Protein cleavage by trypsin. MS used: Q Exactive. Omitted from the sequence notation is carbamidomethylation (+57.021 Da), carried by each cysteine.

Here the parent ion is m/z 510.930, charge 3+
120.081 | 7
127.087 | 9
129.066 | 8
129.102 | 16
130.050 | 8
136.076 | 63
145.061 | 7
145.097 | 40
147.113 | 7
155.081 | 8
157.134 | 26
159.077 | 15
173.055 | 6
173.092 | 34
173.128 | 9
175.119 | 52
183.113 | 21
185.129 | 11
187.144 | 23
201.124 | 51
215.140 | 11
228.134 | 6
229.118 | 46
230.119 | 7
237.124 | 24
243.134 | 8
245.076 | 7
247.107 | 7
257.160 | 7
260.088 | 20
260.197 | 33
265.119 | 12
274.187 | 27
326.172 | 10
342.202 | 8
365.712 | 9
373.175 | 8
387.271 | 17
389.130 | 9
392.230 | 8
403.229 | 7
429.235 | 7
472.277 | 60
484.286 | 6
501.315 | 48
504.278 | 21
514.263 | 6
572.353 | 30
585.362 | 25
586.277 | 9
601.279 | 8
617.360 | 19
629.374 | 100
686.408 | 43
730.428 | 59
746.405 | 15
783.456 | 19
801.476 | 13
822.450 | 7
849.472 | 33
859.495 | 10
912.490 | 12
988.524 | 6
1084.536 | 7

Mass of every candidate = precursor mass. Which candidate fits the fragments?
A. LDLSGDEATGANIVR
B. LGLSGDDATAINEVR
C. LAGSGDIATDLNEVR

Candidate A. Series b and y, matched ions: 12 for A, 4 for B and 4 for C.

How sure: 0.99
Peak annotations: 129.066 (int GA) | 145.061 (int SG) | 159.077 (int TG) | 173.055 (int GD) | 175.119 (y1) | 201.124 (a2) | 228.134 (int NI) | 229.118 (b2) | 245.076 (int DE) | 257.160 (y2-17) | 260.088 (int SGD) | 274.187 (y2) | 342.202 (b3) | 365.712 (y7^2+) | 373.175 (int DLSG) | 387.271 (y3) | 389.130 (int SGDE) | 392.230 (y8-18^2+) | 429.235 (b4) | 484.286 (y4-17) | 501.315 (y4) | 514.263 (y10-18^2+) | 572.353 (y5) | 601.279 (b6) | 629.374 (y6) | 730.428 (y7) | 783.456 (y8-18) | 912.490 (y9-18) | 1084.536 (y11-18)
Likely interfering peptide: ATYTLPDLK [z=2] - 147.113 (y1) | 173.092 (b2) | 260.197 (y2) | 472.277 (y4) | 585.362 (y5) | 686.408 (y6) | 849.472 (y7)